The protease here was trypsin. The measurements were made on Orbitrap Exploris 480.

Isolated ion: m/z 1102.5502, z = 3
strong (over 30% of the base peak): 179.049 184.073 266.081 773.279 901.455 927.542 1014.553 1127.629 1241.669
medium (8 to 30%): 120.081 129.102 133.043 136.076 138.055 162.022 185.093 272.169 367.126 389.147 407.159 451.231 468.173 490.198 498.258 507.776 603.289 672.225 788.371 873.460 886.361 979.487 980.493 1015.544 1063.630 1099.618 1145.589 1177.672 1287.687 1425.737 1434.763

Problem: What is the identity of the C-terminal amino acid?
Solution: Cysteine, written C.

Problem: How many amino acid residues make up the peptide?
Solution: Its length is 30 residues.

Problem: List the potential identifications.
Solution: GREM(+15.99)LGQLLLNPSFATNTFLSIITGM(+15.99)TTSC(+57.02) (0.99)

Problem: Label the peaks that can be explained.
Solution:
* 266.081 = y2
* 179.049 = y1
* 1241.669 = b11
* 1127.629 = b10
* 1014.553 = b9
* 901.455 = b8
* 773.279 = y7
* 1177.672 = b11-CH4SO
* 120.081 = imm F
* 886.361 = y8
* 788.371 = b7
* 367.126 = y3
* 672.225 = y6
* 980.493 = b18²⁺
* 468.173 = y4
* 1063.630 = b10-CH4SO
* 451.231 = b8²⁺
* 507.776 = b9²⁺
* 490.198 = b4
* 873.460 = a8
* 133.043 = imm C(cam)
* 407.159 = internal TGM(+15.99)T
* 185.093 = internal PS
* 603.289 = b5
* 1425.737 = b13
* 1145.589 = b21-NH3²⁺

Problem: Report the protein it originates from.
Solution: Protein LEG1 homolog (LOC127368597, A0A8C4DM26), residues 332 to 361.

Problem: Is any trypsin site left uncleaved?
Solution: The enzyme failed to cut after R2, giving a count of 1.

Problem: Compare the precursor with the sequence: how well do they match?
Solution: m/z (calc) = 1102.5453; error = +4.4 ppm.